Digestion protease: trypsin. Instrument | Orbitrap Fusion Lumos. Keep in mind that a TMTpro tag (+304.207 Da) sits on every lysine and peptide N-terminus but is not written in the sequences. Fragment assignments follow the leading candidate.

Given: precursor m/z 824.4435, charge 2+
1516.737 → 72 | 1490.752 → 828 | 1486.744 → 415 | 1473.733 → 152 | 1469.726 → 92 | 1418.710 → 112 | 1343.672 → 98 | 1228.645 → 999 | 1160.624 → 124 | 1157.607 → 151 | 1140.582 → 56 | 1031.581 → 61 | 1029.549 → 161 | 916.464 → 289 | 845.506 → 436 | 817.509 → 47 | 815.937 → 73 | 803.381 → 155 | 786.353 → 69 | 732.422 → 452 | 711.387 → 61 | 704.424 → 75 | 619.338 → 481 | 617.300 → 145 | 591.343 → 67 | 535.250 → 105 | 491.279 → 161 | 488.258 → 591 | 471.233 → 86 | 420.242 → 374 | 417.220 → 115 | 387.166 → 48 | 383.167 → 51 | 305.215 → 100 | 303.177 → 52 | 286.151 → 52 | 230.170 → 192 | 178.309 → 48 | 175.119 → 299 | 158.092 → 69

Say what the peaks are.
y1 175.119
y2 303.177
y4 417.220
y5 488.258
y6 617.300
y7 803.381
y8 916.464
y9 1029.549
y10 1157.607
y11 1228.645
b1 420.242
b2 491.279
b3 619.338
b4 732.422
b5 845.506
b6 1031.581
b7 1160.624
y1-NH3 158.092
y2-NH3 286.151
y5-NH3 471.233
y7-NH3 786.353
y10-NH3 1140.582
a3 591.343
a4 704.424
a5 817.509
precursor-NH3(2+) 815.937
int. WEA 387.166
cleaved tag 305.215

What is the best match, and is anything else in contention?
DAQILWEAGGQR 99%

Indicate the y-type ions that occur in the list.
y1, y2, y4, y5, y6, y7, y8, y9, y10 and y11.

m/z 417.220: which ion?
Peak m/z 417.220 -> y4: the last 4 residues (GGQR), charge 1+.